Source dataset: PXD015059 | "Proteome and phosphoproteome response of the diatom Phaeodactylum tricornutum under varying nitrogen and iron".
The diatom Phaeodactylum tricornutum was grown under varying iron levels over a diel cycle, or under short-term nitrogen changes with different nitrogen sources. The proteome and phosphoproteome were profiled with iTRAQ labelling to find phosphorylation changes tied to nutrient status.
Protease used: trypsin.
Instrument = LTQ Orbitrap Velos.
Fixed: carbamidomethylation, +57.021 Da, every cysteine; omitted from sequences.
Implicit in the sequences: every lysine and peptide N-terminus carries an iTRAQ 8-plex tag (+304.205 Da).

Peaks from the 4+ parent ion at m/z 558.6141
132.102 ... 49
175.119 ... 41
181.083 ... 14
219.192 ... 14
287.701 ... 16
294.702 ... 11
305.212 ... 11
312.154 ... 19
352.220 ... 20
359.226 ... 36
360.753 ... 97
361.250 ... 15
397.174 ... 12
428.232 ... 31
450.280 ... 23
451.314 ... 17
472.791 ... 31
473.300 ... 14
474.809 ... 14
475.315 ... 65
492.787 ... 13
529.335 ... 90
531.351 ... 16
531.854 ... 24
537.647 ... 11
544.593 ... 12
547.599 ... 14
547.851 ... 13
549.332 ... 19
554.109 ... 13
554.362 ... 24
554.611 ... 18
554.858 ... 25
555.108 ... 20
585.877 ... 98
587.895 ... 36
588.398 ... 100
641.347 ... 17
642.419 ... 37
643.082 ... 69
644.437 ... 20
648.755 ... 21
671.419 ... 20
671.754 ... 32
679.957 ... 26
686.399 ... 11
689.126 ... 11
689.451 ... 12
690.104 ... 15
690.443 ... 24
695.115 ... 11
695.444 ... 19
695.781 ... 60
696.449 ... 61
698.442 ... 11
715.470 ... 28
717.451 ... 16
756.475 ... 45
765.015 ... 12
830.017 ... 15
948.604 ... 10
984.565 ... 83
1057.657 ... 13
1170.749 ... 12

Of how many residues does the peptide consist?
14 residues.

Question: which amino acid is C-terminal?
The residue is arginine (R).

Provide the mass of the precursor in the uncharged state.
The expression (m/z − 1.00728) × 4 evaluates to 2230.427 Da.

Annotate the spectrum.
{"175.119": "y1 +R", "360.753": "y3^2+ +KL", "948.604": "y5 +ID", "474.809": "y5^2+", "531.351": "y6^2+ +L", "587.895": "y7^2+ +L", "644.437": "y8^2+ +L", "679.957": "y9^2+ +A", "715.470": "y10^2+ +A", "765.015": "y11^2+ +V", "287.701": "b2^2+ +IR", "352.220": "b3^2+ +E", "472.791": "b6^2+ +VAA", "1057.657": "b7 +L", "529.335": "b7^2+", "1170.749": "b8 +L", "585.877": "b8^2+", "642.419": "b9^2+ +L", "756.475": "b11^2+ +ID", "648.755": "b12^3+ +K", "690.443": "b10-NH3^2+", "554.109": "parent-H2O^4+", "554.362": "parent-NH3^4+", "305.212": "cleaved tag", "554.611": "parent-NH3^4+ isotope", "554.858": "parent-NH3^4+ 2nd isotope", "555.108": "parent-NH3^4+ 3rd isotope"}

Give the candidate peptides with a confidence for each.
- IREVAALLLIDKLR (confidence 99%)